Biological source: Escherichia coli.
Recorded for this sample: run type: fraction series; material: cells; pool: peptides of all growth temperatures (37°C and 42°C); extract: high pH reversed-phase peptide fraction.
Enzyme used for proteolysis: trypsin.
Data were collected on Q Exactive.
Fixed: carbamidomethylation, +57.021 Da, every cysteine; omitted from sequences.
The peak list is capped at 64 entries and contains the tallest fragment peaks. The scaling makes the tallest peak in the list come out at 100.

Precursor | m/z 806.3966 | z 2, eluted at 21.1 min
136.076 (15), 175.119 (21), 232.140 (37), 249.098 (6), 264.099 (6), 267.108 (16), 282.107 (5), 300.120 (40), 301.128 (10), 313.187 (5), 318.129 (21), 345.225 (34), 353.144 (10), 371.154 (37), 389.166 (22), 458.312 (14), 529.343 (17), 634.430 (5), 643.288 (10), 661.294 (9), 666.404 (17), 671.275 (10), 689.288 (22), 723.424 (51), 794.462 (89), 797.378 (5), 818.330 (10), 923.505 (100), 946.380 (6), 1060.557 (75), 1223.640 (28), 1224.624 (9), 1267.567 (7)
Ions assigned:
175.119 → y1
232.140 → y2
345.225 → y3
458.312 → y4
529.343 → y5
666.404 → y6
723.424 → y7
794.462 → y8
923.505 → y9
1060.557 → y10
318.129 → b3
389.166 → b4
689.288 → b6
818.330 → b7
946.380 → b9
1267.567 → b12
300.120 → b3-H2O
371.154 → b4-H2O
671.275 → b6-H2O
661.294 → a6
249.098 → internal HE-H2O
267.108 → internal HE
301.128 → internal YH
136.076 → imm(Y)
Suggested sequence: ESTAYHEAGHAIIGR (99%)
Molecular formula: C69H106N22O23 | Error: -0.9 ppm | Intensity explained: 89% | Backbone bonds with an ion: 12 of 14 | Organism: Escherichia coli | Residues the ladder does not order: E1-T3